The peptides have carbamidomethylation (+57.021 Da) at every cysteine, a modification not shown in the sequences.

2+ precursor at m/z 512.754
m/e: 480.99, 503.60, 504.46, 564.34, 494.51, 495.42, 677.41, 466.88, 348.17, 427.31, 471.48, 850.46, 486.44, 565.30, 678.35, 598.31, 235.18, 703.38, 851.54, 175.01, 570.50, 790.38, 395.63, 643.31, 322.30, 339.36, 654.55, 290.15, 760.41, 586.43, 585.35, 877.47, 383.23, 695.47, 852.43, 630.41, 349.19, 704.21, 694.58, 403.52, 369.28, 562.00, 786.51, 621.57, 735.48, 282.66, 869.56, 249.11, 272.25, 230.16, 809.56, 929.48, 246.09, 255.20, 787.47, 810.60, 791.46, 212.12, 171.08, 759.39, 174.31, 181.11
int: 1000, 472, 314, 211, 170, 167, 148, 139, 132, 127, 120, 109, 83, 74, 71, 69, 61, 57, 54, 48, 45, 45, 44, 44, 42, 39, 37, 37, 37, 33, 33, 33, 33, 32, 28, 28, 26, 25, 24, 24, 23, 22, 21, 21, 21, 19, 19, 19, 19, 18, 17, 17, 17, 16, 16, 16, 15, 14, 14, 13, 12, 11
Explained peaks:
290.15: y2
427.31: y3
564.34: y4
677.41: y5
339.36: y5++
877.47: y7
235.18: b2
348.17: b3
598.31: b5
735.48: b6
850.46: b7
503.60: parent-H2O++
565.30: y4 iso1
678.35: y5 iso1
851.54: b7 iso1
Peptide call: M(ox)SILHHDR
Probability: 0.99
Theoretical neutral mass: 1023.4920 Da | Matched intensity: 35% | Backbone bonds with an ion: 7 of 7 | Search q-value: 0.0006 | Protein: Centriolar coiled-coil protein of 110 kDa (CCP110, O43303) | Location: 883-890 | Measured neutral mass: 1023.493 Da | Residues the ladder does not order: none

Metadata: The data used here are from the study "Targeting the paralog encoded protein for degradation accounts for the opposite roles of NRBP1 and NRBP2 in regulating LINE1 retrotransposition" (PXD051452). The sample was prepared from Homo sapiens. Sample conditions: strain: MCF-7; material: cells; extract: immunoprecipitate, in-gel trypsin digest. Digestion of the proteins employed trypsin. Fragment tolerance: 0.5 m/z.